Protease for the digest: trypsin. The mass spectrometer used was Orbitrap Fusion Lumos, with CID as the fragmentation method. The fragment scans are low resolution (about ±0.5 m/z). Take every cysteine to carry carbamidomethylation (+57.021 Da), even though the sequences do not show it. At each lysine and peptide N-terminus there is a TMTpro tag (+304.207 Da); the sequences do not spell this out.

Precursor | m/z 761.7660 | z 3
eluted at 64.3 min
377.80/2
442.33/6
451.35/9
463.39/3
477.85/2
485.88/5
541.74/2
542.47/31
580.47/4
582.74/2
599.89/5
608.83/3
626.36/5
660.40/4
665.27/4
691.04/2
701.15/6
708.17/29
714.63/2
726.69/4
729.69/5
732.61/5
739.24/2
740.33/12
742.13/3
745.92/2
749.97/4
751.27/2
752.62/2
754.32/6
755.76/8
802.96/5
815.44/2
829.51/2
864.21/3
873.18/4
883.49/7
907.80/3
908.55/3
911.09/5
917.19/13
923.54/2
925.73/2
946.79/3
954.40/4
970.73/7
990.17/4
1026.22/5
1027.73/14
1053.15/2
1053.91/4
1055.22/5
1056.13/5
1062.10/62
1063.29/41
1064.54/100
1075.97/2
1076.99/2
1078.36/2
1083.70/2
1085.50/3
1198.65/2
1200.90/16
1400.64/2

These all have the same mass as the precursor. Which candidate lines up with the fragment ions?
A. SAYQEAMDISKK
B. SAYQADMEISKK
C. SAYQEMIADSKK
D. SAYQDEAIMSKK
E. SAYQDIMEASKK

It is A, SAYQEAMDISKK. Tally of matched b and y ions: 22 for A, 17 for B, 16 for C, 14 for D and 14 for E.

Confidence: confident, 99%
Marked peaks:
y1: 451.35
b2: 463.39
y3^2: 485.88
y4^2: 542.47
y5^2: 599.89
b3: 626.36
b4: 754.32
p-H2O^3: 755.76
b5: 883.49
y10^2: 911.09
b11^2: 917.19
y11^2: 946.79
b6: 954.40
y3: 970.73
b7: 1085.50
b10: 1400.64